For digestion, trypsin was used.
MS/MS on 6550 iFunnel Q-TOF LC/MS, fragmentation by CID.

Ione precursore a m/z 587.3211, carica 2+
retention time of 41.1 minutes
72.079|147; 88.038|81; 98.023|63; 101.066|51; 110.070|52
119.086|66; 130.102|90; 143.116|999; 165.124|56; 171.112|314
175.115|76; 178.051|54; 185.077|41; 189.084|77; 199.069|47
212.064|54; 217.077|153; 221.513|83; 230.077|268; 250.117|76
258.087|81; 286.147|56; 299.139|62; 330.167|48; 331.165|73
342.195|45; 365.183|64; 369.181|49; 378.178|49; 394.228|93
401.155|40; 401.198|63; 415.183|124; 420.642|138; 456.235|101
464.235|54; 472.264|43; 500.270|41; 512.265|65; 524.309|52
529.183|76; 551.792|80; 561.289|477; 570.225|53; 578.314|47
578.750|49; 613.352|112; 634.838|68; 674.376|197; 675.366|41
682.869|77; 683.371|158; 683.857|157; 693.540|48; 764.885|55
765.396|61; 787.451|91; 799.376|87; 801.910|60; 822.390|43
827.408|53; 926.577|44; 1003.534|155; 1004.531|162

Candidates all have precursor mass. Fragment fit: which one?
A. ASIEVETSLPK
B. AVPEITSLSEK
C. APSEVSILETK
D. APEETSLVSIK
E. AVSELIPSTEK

Option E.

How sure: 0.98
Fragment matches:
  72.08 Imm-V
  143.12 a2
  171.11 b2
  330.17 int(SEL)
  369.18 b4-H2O
  394.23 y7(2+)
  415.18 int(PSTE)
  464.24 y4
  500.27 b5
  561.29 y5
  578.31 prec-H2O(2+)
  613.35 b6
  674.38 y6
  787.45 y7
  1003.53 y9
  1004.53 y9 M+1